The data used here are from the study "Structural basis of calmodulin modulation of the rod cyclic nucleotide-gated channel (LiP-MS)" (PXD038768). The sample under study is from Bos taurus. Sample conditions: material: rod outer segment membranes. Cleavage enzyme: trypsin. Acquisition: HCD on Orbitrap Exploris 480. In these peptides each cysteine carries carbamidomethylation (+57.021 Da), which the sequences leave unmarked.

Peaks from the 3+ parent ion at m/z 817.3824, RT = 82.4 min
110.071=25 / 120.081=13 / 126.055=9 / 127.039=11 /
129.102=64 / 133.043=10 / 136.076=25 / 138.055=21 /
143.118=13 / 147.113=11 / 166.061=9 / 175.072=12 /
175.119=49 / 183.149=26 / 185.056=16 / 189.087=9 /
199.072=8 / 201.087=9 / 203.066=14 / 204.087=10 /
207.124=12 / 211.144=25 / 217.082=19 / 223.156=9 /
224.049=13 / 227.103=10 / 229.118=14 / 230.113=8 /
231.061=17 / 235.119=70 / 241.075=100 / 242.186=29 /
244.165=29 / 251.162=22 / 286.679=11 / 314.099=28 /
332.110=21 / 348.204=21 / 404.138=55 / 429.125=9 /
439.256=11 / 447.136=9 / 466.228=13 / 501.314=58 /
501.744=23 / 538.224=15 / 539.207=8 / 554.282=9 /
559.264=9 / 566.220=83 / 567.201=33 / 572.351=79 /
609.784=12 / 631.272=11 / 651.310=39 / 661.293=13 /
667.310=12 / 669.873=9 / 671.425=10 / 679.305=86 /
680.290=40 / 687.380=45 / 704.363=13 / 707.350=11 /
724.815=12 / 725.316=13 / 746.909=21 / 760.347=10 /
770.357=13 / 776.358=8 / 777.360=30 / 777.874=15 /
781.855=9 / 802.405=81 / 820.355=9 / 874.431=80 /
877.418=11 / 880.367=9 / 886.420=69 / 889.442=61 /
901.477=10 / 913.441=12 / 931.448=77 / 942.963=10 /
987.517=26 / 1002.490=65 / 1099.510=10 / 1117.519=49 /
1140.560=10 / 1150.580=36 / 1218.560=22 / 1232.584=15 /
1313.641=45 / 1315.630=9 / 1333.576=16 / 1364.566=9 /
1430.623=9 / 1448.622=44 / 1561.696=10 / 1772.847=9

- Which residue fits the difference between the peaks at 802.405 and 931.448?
  A gap of 129.043 fits glutamate (E), residue mass 129.043.

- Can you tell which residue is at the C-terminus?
  Arginine, i.e. R.

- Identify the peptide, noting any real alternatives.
  DSEPHIPLIDDTDAEDDAPTKR
Confidence: 99%

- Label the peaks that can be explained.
  - 110.07: immonium H
- 175.07: a2
- 175.12: y1
- 183.15: int IP-CO
- 185.06: b2-H2O
- 189.09: int SE-CO
- 199.07: int SE-H2O
- 201.09: int AE
- 203.07: b2
- 207.12: int PH-CO
- 211.14: int IP
- 217.08: int SE
- 227.10: int EP
- 229.12: int ID
- 231.06: int DD
- 235.12: int PH
- 251.16: y4++
- 286.68: y5++
- 314.10: b3-H2O
- 332.11: b3
- 348.20: int PHI
- 439.26: int PLID
- 447.14: int DDTD
- 466.23: y8++
- 501.31: y4
- 501.74: y9++
- 538.22: a5
- 554.28: int PLIDD
- 559.26: y10++
- 566.22: b5
- 572.35: y5
- 609.78: y11++
- 651.31: a6
- 661.29: b6-H2O
- 671.43: int PHIPLI
- 679.31: b6
- 687.38: y6
- 724.82: y13++
- 725.32: y13++ isotope
- 760.35: b14++
- 776.36: b7
- 802.41: y7
- 877.42: y16-H2O++
- 886.42: y16++
- 889.44: b8
- 913.44: y8-H2O
- 931.45: y8
- 942.96: y17++
- 1002.49: y9
- 1099.51: y10-H2O
- 1117.52: y10
- 1218.56: y11
- 1232.58: b11
- 1333.58: y12
- 1448.62: y13
- 1561.70: y14

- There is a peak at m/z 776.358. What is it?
  The identity of the m/z 776.358 peak is b7: the first 7 residues (DSEPHIP), charge 1+.